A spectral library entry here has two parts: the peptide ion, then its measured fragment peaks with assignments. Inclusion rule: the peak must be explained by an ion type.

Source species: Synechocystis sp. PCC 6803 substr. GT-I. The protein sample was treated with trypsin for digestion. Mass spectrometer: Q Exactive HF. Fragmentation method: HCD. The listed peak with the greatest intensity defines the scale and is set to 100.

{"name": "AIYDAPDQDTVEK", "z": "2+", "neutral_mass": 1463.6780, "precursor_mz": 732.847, "masses": [102.055, 129.102, 130.086, 136.076, 147.113, 157.134, 185.128, 251.103, 276.156, 279.098, 341.146, 350.135, 375.223, 456.173, 463.218, 466.223, 476.272, 501.742, 557.218, 591.299, 631.781, 656.286, 719.356, 834.384, 913.429, 931.437, 1002.473, 1117.504, 1280.564], "heights": [3, 12, 4, 81, 19, 85, 32, 9, 6, 34, 4, 20, 4, 8, 11, 19, 8, 17, 7, 3, 2, 4, 9, 3, 3, 100, 34, 28, 29], "ann": ["E immonium", "y1-H2O", "y1-NH3", "Y immonium", "y1", "a2", "b2", "internal-YD-CO", "y2", "internal-YD", "internal-PDQ", "internal-YDA", "y3", "internal-PDQD", "b4", "y8 2+", "y4", "y9 2+", "internal-PDQDT", "y5", "y11-H2O 2+", "internal-PDQDTV", "y6", "y7", "y8-H2O", "y8", "y9", "y10", "y11"]}
Assignment confidence: near certain, 99%